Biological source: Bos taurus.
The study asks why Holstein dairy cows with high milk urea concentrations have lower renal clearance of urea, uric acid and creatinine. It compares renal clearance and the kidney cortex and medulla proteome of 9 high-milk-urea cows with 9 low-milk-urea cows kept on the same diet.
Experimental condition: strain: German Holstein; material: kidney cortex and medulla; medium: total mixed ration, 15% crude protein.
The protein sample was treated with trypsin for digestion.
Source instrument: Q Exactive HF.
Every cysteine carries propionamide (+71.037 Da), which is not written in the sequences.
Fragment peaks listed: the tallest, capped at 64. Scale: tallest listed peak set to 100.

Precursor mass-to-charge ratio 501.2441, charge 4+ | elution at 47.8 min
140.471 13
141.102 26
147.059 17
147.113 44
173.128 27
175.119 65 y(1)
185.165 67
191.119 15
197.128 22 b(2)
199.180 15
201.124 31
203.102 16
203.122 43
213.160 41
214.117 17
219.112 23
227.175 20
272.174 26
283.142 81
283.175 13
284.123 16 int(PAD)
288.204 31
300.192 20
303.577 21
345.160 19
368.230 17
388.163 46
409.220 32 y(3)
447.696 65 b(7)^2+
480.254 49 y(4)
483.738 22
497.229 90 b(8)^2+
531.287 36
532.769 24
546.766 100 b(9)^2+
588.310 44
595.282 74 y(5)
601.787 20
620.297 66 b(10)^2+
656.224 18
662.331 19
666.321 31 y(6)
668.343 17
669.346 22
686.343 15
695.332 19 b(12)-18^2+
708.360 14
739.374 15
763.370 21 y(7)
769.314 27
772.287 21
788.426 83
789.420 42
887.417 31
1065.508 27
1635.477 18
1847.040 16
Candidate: VPCRHDDVVFPADASFR - 0.99
Modifications: only the fixed ones | Formula: C88H132N26O26S | Error: -2.7 ppm | Explained intensity: 35% | Backbone bonds with an ion: 10 of 16 | Observed mass: 2000.947 Da
Likely also present: VLSIGDGIAR/2 at m/z 500.79, with b(2) 213.16, b(3) 300.19, y(5) 531.29, y(6) 588.31, y(8) 788.43